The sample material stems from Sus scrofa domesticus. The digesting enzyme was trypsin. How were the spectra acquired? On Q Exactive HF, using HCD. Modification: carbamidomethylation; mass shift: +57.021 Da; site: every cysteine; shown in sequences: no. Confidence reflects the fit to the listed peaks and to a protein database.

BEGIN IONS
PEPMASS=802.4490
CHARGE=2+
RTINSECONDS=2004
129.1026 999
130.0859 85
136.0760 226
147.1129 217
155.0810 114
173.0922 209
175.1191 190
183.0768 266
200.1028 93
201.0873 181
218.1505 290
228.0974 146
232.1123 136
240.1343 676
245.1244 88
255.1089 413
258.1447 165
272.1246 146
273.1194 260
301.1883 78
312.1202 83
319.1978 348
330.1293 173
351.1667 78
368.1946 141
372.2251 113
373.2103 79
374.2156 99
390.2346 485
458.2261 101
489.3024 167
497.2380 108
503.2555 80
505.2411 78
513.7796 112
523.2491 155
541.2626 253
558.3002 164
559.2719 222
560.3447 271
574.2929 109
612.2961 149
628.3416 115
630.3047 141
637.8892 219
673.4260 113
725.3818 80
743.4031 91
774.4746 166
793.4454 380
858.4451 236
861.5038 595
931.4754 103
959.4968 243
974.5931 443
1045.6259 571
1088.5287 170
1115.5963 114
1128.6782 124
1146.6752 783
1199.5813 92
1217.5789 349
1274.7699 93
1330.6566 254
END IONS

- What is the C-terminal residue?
  Lysine (K)

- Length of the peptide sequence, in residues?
  Its length is 16 residues.

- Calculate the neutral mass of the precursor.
  It is 1602.883 Da, since (m/z − 1.00728) × 2 gives that value.

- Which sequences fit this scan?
  EAEKTALSTIAVATAK
Probability: 99%

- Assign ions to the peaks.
  129.1026 -> y1-H2O, 130.0859 -> y1-NH3, 147.1129 -> y1, 173.0922 -> a2, 183.0768 -> b2-H2O, 201.0873 -> b2, 218.1505 -> y2, 240.1343 -> int(EK-H2O), 258.1447 -> int(EK), 301.1883 -> y3-H2O, 312.1202 -> b3-H2O, 319.1978 -> y3, 330.1293 -> b3, 372.2251 -> y4-H2O, 373.2103 -> y4-NH3, 390.2346 -> y4, 458.2261 -> b4, 489.3024 -> y5, 513.7796 -> b10-H2O 2+, 541.2626 -> b5-H2O, 558.3002 -> b11 2+, 559.2719 -> b5, 560.3447 -> y6, 612.2961 -> b6-H2O, 630.3047 -> b6, 637.8892 -> y13 2+, 673.4260 -> y7, 725.3818 -> b7-H2O, 743.4031 -> b7, 774.4746 -> y8, 793.4454 -> precursor-H2O 2+, 861.5038 -> y9, 931.4754 -> b9, 974.5931 -> y10, 1045.6259 -> y11, 1115.5963 -> b11, 1146.6752 -> y12, 1274.7699 -> y13

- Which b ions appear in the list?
  b2, b3, b4, b5, b6, b7, b9 and b11.

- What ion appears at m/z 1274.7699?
  m/z: 1274.7699 | Ion: y13 | Description: the last 13 residues (KTALSTIAVATAK), charge 1+